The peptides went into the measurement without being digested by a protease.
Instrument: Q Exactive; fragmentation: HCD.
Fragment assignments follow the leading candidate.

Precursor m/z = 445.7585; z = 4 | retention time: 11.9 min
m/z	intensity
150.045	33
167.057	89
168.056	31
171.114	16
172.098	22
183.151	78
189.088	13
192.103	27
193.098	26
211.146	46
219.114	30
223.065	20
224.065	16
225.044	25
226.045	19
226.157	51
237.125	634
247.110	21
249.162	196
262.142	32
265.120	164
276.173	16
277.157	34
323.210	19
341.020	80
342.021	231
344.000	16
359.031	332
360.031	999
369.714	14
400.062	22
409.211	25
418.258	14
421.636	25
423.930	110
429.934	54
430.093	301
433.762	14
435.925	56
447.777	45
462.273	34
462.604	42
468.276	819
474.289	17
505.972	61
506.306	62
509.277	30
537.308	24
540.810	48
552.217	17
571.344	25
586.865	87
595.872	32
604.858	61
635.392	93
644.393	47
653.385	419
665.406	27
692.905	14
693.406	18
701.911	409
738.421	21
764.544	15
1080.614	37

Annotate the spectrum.
468.276 (y12+++), 237.125 (a2), 653.385 (y11++), 701.911 (y12++), 249.162 (int. YI-CO), 265.120 (b2), 183.151 (int. IP-CO), 506.306 (y13+++ M+1), 505.972 (y13+++), 604.858 (y10++), 435.925 (y11+++), 226.157 (int. PK), 540.810 (y9++), 211.146 (int. IP), 447.777 (y7++), 1080.614 (y9), 277.157 (int. YI), 262.142 (y2), 509.277 (int. PPKGE), 665.406 (y5), 409.211 (y3), 537.308 (y4), 247.110 (b2-H2O), 323.210 (int. PPK), 693.406 (y12-H2O++ M+1), 276.173 (int. KF), 692.905 (y12-H2O++)

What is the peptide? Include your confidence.
TYIPPKGETKKKFKD
Match probability: 0.99

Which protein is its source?
High mobility group protein B1 (HMGB1, P09429), residues 77 to 91; the same sequence is also encoded elsewhere (other genes: 1).